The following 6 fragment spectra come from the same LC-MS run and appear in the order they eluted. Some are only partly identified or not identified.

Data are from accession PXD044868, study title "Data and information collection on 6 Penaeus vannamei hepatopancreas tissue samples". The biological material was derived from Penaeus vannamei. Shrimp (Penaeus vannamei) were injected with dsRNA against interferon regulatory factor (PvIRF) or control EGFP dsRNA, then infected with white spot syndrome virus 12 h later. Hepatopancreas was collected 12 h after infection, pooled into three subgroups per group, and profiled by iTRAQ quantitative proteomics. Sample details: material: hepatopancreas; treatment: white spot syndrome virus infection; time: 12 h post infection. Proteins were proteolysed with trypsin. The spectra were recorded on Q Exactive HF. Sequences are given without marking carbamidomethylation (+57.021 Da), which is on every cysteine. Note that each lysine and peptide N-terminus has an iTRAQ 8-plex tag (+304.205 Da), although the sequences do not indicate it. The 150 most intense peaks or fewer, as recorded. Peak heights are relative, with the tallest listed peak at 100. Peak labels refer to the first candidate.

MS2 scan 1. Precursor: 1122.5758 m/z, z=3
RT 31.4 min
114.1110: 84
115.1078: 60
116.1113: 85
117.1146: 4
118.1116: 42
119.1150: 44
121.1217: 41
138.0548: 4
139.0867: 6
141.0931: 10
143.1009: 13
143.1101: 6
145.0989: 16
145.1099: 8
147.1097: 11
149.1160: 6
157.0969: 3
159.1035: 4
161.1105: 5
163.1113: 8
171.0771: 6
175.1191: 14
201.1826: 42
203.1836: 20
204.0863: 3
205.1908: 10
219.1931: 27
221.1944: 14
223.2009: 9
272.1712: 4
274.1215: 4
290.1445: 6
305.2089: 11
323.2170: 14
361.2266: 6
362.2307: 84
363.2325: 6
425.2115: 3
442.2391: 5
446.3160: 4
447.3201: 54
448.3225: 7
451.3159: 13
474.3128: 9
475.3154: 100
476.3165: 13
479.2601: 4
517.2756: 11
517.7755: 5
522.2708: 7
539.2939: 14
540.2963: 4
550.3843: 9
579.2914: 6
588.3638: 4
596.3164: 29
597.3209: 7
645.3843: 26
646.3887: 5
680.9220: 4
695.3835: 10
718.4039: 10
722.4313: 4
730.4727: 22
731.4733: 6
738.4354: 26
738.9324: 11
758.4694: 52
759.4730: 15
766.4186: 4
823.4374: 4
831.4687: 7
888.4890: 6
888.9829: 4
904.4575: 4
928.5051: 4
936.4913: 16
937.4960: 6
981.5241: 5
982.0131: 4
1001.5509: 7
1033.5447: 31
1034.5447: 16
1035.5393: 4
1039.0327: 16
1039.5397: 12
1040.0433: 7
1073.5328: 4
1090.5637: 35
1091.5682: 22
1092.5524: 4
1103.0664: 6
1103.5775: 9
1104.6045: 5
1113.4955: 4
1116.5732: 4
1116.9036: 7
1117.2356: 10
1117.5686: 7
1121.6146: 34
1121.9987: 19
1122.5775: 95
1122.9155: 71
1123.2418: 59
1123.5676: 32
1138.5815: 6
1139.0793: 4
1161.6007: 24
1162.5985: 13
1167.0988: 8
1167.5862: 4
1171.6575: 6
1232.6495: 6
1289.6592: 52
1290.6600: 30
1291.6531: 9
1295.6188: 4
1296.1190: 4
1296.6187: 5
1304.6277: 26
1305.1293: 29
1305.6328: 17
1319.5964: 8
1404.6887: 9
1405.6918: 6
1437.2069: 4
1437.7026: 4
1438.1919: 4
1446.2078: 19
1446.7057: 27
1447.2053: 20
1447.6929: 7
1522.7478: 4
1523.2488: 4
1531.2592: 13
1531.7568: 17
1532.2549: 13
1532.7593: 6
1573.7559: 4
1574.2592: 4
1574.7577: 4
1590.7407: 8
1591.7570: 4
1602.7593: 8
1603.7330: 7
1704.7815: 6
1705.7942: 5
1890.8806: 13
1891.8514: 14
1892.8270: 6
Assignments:
- reporter ion, 114.11
- reporter ion, 115.11
- reporter ion, 116.11
- reporter ion, 117.11
- reporter ion, 118.11
- reporter ion, 119.12
- reporter ion, 121.12
- internal-VG, 157.10
- internal-P(+15.99)G, 171.08
- y1, 175.12
- y2, 272.17
- y6-NH3++, 290.14
- b1, 362.23
- b1 isotope, 363.23
- y4-NH3, 425.21
- y4, 442.24
- a2, 447.32
- a2 isotope, 448.32
- b2, 475.32
- b2 isotope, 476.32
- y11++, 517.28
- y11++ isotope, 517.78
- y5-NH3, 522.27
- y5, 539.29
- y5 isotope, 540.30
- y6-NH3, 579.29
- b3, 588.36
- y6, 596.32
- y6 isotope, 597.32
- b4, 645.38
- b4 isotope, 646.39
- b8++, 680.92
- y7, 695.38
- internal-P(+15.99)GKD, 718.40
- a5, 730.47
- a5 isotope, 731.47
- b9++, 738.44
- b9++ isotope, 738.93
- b5, 758.47
- b5 isotope, 759.47
- y8, 766.42
- y9, 823.44
- b11++, 831.47
- b12++, 888.49
- b12++ isotope, 888.98
- y10, 936.49
- y10 isotope, 937.50
- b14++, 981.52
- y11, 1033.54
- y11 isotope, 1034.54
- y11 2nd isotope, 1035.54
- b15++, 1039.03
- b15++ isotope, 1039.54
- b15++ 2nd isotope, 1040.04
- y12-NH3, 1073.53
- y12, 1090.56
- y12 isotope, 1091.57
- b17++, 1103.07
- b17++ isotope, 1103.58
- precursor-H2O+++, 1116.57
- precursor-H2O+++ isotope, 1116.90
- precursor-H2O+++ 2nd isotope, 1117.24
- precursor-H2O+++ 3rd isotope, 1117.57
- precursor+++, 1122.58
- precursor+++ isotope, 1122.92
- precursor+++ 2nd isotope, 1123.24
- precursor+++ 3rd isotope, 1123.57
- b18++, 1138.58
- b18++ isotope, 1139.08
- y13, 1161.60
- y13 isotope, 1162.60
- b19++, 1167.10
- y14, 1232.65
- y15, 1289.66
- y15 isotope, 1290.66
- y15 2nd isotope, 1291.65
- y25-H2O++, 1295.62
- y25-H2O++ isotope, 1296.12
- y25-H2O++ 2nd isotope, 1296.62
- y25++, 1304.63
- y25++ isotope, 1305.13
- y25++ 2nd isotope, 1305.63
- y16, 1404.69
- y16 isotope, 1405.69
- y28-H2O++, 1437.21
- y28-H2O++ isotope, 1437.70
- y28-H2O++ 2nd isotope, 1438.19
- y28++, 1446.21
- y28++ isotope, 1446.71
- y28++ 2nd isotope, 1447.21
- y18, 1590.74
- y18 isotope, 1591.76
- y19, 1704.78
- y19 isotope, 1705.79
- y21, 1890.88
Call: GLP(+15.99)GIP(+15.99)GKDGENGEDGAAGPP(+15.99)GAVGPP(+15.99)GPR 75%

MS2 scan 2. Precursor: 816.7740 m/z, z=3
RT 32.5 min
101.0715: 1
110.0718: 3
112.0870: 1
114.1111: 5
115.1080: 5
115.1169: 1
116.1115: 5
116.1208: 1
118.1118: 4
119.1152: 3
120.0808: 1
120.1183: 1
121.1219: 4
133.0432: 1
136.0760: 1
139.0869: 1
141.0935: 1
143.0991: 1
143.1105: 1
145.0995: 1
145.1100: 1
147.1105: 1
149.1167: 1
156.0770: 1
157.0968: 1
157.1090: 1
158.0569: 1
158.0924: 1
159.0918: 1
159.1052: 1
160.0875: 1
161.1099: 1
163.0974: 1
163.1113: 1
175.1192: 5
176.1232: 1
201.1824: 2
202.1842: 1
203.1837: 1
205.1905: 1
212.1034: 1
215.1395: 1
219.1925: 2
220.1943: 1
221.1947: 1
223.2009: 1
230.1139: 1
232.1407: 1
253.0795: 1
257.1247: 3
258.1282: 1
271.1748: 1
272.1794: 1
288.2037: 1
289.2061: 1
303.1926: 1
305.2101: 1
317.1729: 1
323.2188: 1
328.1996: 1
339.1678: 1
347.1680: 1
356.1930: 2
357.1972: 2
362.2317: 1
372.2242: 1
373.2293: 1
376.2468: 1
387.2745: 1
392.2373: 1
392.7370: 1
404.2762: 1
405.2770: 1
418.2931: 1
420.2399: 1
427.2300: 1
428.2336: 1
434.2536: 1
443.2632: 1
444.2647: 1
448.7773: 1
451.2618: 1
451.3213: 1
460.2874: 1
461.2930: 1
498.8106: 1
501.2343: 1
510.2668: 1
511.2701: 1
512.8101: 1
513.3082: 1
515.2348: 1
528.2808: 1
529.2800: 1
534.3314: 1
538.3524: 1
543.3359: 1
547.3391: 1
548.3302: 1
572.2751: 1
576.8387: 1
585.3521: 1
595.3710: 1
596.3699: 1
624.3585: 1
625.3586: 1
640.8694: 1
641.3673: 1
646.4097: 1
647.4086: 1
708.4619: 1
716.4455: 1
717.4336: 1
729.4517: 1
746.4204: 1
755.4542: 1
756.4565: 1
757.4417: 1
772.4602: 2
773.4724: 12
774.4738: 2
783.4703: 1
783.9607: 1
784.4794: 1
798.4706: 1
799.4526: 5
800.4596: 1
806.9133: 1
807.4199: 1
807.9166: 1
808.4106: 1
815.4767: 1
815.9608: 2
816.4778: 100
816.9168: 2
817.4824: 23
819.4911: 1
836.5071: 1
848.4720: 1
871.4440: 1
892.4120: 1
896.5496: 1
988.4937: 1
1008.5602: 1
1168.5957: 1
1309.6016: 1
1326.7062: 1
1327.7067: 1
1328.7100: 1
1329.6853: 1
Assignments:
- imm(Q), 101.07
- imm(H), 110.07
- reporter ion, 114.11
- reporter ion, 115.11
- reporter ion, 115.12
- reporter ion, 116.11
- reporter ion, 116.12
- reporter ion, 118.11
- reporter ion, 119.12
- reporter ion, 120.12
- reporter ion, 121.12
- imm(C(cam)), 133.04
- b4++, 392.24
- b4++ isotope, 392.74
- b1, 434.25
- b5++, 448.78
- y1, 451.32
- b6++, 512.81
- b6++ isotope, 513.31
- y2, 538.35
- b2, 547.34
- b7++, 548.33
- b8++, 576.84
- y3, 595.37
- y3 isotope, 596.37
- b9++, 640.87
- b9++ isotope, 641.37
- b3, 646.41
- b3 isotope, 647.41
- y4, 708.46
- b4, 783.47
- b4 isotope, 784.48
- b12++, 806.91
- b12++ isotope, 807.42
- b12++ 2nd isotope, 807.92
- y5-NH3, 819.49
- y5, 836.51
- b5, 896.55
- y7, 1008.56
- y8, 1168.60
Call: EIVHLQAGQCGN(+0.98)QIGSK 95%

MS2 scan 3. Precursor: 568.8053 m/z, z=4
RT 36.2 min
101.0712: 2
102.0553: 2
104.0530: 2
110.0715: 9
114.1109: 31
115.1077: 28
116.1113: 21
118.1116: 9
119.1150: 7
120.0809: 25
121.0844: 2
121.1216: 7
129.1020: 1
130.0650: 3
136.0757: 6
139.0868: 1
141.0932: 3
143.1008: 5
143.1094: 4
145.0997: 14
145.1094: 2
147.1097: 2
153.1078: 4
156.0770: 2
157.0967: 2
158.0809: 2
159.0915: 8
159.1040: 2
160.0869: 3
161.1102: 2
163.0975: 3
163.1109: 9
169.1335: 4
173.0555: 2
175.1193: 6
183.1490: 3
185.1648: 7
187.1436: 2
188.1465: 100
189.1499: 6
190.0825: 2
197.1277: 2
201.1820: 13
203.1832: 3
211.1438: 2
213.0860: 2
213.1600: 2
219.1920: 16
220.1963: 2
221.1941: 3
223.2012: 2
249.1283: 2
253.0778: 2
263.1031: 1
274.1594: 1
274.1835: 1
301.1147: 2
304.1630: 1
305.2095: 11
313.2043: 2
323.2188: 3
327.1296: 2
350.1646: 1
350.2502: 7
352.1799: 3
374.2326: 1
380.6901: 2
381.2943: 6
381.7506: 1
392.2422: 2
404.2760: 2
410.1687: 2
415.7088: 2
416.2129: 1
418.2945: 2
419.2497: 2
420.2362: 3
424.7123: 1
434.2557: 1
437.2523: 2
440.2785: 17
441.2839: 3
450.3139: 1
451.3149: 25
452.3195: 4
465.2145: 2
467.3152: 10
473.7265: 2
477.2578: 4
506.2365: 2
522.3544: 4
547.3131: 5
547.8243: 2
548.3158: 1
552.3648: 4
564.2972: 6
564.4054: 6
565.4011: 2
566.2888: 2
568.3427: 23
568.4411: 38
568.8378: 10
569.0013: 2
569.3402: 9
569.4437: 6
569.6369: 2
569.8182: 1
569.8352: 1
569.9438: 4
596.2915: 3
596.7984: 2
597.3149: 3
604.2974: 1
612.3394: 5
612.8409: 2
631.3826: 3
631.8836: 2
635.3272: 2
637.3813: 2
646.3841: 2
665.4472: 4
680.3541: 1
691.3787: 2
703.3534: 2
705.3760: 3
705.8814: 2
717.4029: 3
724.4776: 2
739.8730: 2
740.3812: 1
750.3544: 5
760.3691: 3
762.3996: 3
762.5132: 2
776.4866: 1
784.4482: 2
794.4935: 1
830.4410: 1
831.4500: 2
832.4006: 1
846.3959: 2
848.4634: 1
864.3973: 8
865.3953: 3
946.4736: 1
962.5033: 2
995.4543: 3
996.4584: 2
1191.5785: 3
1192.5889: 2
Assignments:
- imm(Q), 101.07
- imm(M), 104.05
- reporter ion, 114.11
- reporter ion, 115.11
- reporter ion, 116.11
- reporter ion, 118.11
- reporter ion, 119.12
- reporter ion, 121.12
- intact tag, 305.21
- b1, 419.25
- y1, 451.31
- y1 isotope, 452.32
- y2, 522.35
- b2, 547.31
- b2 isotope, 548.32
- precursor-NH3++++, 564.30
- y3, 637.38
- b3, 646.38
- y4, 784.45
- b5-H2O, 830.44
- b5-H2O isotope, 831.45
- b5, 848.46
- b6, 962.50
Call: NQVAMNPNNTVFDAK at M+1 80%

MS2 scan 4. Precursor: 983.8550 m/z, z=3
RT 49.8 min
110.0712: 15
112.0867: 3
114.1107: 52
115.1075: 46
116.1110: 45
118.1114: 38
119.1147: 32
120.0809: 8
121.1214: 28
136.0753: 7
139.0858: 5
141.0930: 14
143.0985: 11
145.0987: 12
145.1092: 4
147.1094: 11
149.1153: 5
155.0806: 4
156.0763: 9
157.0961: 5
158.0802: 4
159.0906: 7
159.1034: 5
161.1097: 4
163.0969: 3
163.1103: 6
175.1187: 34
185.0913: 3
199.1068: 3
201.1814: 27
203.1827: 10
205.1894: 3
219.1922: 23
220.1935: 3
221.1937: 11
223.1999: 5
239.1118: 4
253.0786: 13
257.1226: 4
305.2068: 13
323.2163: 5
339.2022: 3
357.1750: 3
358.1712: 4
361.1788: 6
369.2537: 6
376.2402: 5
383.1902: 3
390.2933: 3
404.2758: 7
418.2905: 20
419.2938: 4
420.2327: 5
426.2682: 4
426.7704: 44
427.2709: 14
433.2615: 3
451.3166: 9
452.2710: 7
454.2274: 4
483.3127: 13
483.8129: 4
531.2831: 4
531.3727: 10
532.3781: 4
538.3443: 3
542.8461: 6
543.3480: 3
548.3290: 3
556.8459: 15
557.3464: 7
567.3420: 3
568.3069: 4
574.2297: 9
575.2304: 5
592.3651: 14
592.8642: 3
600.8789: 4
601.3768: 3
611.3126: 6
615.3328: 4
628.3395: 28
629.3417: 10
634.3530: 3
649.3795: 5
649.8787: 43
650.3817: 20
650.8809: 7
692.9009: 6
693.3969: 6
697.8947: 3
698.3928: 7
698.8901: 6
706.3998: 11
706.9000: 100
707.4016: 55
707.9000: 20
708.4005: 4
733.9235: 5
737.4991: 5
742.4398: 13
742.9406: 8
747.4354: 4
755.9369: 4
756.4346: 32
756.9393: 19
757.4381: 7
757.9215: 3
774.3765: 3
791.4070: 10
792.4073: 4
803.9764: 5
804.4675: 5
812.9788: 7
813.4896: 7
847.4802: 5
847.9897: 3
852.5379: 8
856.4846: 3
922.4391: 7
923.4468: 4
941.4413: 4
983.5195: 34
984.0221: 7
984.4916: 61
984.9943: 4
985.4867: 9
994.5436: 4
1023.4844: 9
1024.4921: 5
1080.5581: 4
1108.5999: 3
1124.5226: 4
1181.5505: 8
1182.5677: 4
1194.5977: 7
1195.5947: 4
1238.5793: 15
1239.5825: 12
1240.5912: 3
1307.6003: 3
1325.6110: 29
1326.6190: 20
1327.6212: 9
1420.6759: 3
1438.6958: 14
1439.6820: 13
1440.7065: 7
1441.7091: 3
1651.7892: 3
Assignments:
- imm(R-NH3), 112.09
- reporter ion, 114.11
- reporter ion, 115.11
- reporter ion, 116.11
- reporter ion, 118.11
- reporter ion, 119.11
- reporter ion, 121.12
- imm(Y), 136.08
- internal-PG, 155.08
- y1, 175.12
- internal-PGIA, 339.20
- internal-GIAD, 357.18
- y3, 361.18
- b1++, 369.25
- b2++, 426.77
- b2++ isotope, 427.27
- internal-PGIAD, 454.23
- b3++, 483.31
- b3++ isotope, 483.81
- y5, 531.28
- b4-NH3++, 548.33
- b4++, 556.85
- b4++ isotope, 557.35
- b5++, 592.37
- b5++ isotope, 592.86
- y6-NH3, 611.31
- y6, 628.34
- y6 isotope, 629.34
- b6++, 649.88
- b6++ isotope, 650.38
- b6++ 2nd isotope, 650.88
- b7-H2O++, 697.89
- b7-NH3++, 698.39
- b7-NH3++ isotope, 698.89
- b7++, 706.90
- b7++ isotope, 707.40
- b7++ 2nd isotope, 707.90
- b7++ 3rd isotope, 708.40
- b1, 737.50
- b8-H2O++, 747.44
- b8++, 756.43
- b8++ isotope, 756.94
- b8++ 2nd isotope, 757.44
- y7-NH3, 774.38
- y7, 791.41
- y7 isotope, 792.41
- b9-H2O++, 803.98
- b9-NH3++, 804.47
- b9++, 812.98
- b10-H2O++, 847.48
- b2, 852.54
- b10++, 856.48
- y8, 922.44
- y8 isotope, 923.45
- y9, 1023.48
- y9 isotope, 1024.49
- y10, 1124.52
- y11, 1181.55
- y12, 1238.58
- y12 isotope, 1239.58
- y12 2nd isotope, 1240.59
- y13-H2O, 1307.60
- y13, 1325.61
- y13 isotope, 1326.62
- y13 2nd isotope, 1327.62
- y14-H2O, 1420.68
- y14, 1438.70
- y16, 1651.79
Call: KDLFAN(+0.98)NVLSGGTTMYPGIADR 95%

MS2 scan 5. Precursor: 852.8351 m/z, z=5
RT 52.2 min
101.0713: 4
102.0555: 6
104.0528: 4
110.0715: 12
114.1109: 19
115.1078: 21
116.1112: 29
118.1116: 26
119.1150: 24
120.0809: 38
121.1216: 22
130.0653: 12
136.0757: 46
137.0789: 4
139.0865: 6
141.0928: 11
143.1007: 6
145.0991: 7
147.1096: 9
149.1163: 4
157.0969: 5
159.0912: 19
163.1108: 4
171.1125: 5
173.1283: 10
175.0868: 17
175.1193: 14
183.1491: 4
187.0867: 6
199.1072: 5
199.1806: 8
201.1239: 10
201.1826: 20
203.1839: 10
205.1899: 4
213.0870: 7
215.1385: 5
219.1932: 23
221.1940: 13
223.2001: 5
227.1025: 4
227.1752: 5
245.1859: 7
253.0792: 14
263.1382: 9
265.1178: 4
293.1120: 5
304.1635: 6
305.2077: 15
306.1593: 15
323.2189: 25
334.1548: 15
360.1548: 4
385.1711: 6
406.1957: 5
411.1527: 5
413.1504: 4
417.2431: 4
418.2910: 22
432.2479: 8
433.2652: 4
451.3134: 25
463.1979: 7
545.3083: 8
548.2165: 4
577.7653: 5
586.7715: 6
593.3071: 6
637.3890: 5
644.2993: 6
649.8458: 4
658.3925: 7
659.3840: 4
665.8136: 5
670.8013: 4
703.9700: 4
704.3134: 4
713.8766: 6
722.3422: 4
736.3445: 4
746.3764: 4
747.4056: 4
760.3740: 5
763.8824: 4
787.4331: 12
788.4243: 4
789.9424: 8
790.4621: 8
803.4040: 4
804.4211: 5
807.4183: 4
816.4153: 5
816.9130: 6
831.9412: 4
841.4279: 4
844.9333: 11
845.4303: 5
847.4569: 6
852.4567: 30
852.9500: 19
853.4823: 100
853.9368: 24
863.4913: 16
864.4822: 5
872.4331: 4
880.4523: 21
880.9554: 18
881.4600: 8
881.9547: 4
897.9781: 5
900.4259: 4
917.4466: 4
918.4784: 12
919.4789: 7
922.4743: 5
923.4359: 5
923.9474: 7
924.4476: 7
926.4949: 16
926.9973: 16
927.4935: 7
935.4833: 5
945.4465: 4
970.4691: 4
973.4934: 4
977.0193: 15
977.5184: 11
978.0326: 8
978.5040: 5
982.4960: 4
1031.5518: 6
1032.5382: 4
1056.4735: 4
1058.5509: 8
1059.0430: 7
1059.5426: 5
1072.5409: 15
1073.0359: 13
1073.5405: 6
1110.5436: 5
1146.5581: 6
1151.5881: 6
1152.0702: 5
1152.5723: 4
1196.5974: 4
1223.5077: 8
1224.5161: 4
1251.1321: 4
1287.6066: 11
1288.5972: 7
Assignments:
- imm(Q), 101.07
- imm(E), 102.06
- imm(M), 104.05
- imm(H), 110.07
- reporter ion, 114.11
- reporter ion, 115.11
- reporter ion, 116.11
- reporter ion, 118.11
- reporter ion, 119.12
- reporter ion, 121.12
- imm(Y), 136.08
- imm(Y) isotope, 137.08
- imm(W), 159.09
- y1, 175.12
- y2, 304.16
- internal-PTGE, 385.17
- y3, 417.24
- y4, 545.31
- y5, 658.39
- y6, 787.43
- y10++, 789.94
- b11-H2O++, 807.42
- b11++, 816.42
- b11++ isotope, 816.91
- y11++, 847.46
- b12++, 880.45
- b12++ isotope, 880.96
- b12++ 2nd isotope, 881.46
- b12++ 3rd isotope, 881.95
- y12++, 897.98
- y7, 918.48
- y7 isotope, 919.48
- y13++, 926.49
- y13++ isotope, 927.00
- y13++ 2nd isotope, 927.49
- y14++, 977.02
- y14++ isotope, 977.52
- y8, 1031.55
- y15++, 1058.55
- b16++, 1072.54
- b16++ isotope, 1073.04
- b16++ 2nd isotope, 1073.54
- y17++, 1151.59
Call: FWEIISDEHGIQPTGEYTGTDKDLMELQLER at M+1 99%

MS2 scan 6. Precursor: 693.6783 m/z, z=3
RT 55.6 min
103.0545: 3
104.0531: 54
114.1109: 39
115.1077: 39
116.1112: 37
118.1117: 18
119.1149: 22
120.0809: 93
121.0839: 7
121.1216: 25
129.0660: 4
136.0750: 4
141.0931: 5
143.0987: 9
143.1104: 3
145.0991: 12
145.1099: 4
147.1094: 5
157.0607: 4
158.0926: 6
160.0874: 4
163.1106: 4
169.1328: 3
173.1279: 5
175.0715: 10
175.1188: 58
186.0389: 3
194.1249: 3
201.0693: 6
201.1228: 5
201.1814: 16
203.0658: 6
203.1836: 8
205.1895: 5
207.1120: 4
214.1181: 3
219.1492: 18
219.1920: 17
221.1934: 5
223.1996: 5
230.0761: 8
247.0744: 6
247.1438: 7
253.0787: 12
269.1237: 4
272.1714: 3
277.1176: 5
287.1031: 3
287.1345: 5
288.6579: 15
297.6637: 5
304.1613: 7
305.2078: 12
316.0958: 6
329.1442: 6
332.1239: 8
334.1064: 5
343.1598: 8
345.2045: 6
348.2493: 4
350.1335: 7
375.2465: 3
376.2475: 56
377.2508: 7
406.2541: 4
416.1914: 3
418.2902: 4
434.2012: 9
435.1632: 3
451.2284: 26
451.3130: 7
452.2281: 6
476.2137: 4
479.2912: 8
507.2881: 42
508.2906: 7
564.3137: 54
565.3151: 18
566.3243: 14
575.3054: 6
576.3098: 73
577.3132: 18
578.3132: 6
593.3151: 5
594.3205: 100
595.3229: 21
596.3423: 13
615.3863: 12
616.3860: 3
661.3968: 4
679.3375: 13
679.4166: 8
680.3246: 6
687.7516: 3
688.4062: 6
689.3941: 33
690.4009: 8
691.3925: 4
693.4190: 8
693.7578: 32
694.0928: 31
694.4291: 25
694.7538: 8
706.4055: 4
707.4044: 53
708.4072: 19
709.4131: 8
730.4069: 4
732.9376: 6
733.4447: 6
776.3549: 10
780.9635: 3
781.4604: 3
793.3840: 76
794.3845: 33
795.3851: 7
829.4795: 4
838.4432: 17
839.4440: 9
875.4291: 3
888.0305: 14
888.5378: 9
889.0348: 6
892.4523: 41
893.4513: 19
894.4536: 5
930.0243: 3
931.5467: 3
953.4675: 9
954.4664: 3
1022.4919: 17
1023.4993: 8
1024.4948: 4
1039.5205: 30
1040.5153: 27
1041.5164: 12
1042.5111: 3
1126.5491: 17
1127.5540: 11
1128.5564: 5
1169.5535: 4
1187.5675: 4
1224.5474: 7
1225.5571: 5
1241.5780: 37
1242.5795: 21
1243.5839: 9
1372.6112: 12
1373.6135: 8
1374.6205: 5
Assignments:
- imm(M), 104.05
- reporter ion, 114.11
- reporter ion, 115.11
- reporter ion, 116.11
- reporter ion, 118.11
- reporter ion, 119.11
- reporter ion, 121.12
- y1-NH3, 158.09
- internal-SI-CO, 173.13
- internal-N(+0.98)S-CO, 175.07
- y1, 175.12
- internal-SI, 201.12
- internal-N(+0.98)S, 203.07
- internal-VN, 214.12
- internal-FV-CO, 219.15
- internal-ND, 230.08
- internal-MN(+0.98), 247.07
- internal-FV, 247.14
- internal-FE, 277.12
- y2-NH3, 287.13
- y2, 304.16
- internal-MN(+0.98)S-H2O, 316.10
- internal-VND, 329.14
- internal-N(+0.98)SF-H2O, 332.12
- internal-MN(+0.98)S, 334.11
- internal-NDI, 343.16
- a1, 348.25
- internal-N(+0.98)SF, 350.13
- b1, 376.25
- b1 isotope, 377.25
- y3-NH3, 434.20
- y3, 451.23
- y3 isotope, 452.23
- internal-FVND, 476.21
- a2, 479.29
- b2, 507.29
- b2 isotope, 508.29
- y4, 564.31
- y4 isotope, 565.32
- b3-H2O, 576.31
- b3-H2O isotope, 577.31
- b3-H2O 2nd isotope, 578.31
- b3, 594.32
- b3 isotope, 595.32
- y5, 679.34
- b4-H2O, 689.39
- b4-H2O isotope, 690.40
- b4, 707.40
- b4 isotope, 708.41
- b4 2nd isotope, 709.41
- y6-NH3, 776.35
- y6, 793.38
- y6 isotope, 794.38
- y6 2nd isotope, 795.39
- b5, 838.44
- b5 isotope, 839.44
- y7-NH3, 875.43
- y7, 892.45
- y7 isotope, 893.45
- y7 2nd isotope, 894.45
- b6, 953.47
- b6 isotope, 954.47
- b7-H2O, 1022.49
- b7-H2O isotope, 1023.50
- b7-H2O 2nd isotope, 1024.49
- y8, 1039.52
- y8 isotope, 1040.52
- y8 2nd isotope, 1041.52
- y8 3rd isotope, 1042.51
- y9, 1126.55
- y9 isotope, 1127.55
- y9 2nd isotope, 1128.56
- b8-H2O, 1169.55
- b8, 1187.57
- y10-NH3, 1224.55
- y10-NH3 isotope, 1225.56
- y10, 1241.58
- y10 isotope, 1242.58
- y10 2nd isotope, 1243.58
- y11, 1372.61
- y11 isotope, 1373.61
- y11 2nd isotope, 1374.62
Call: AMSIMN(+0.98)SFVNDIFER 99%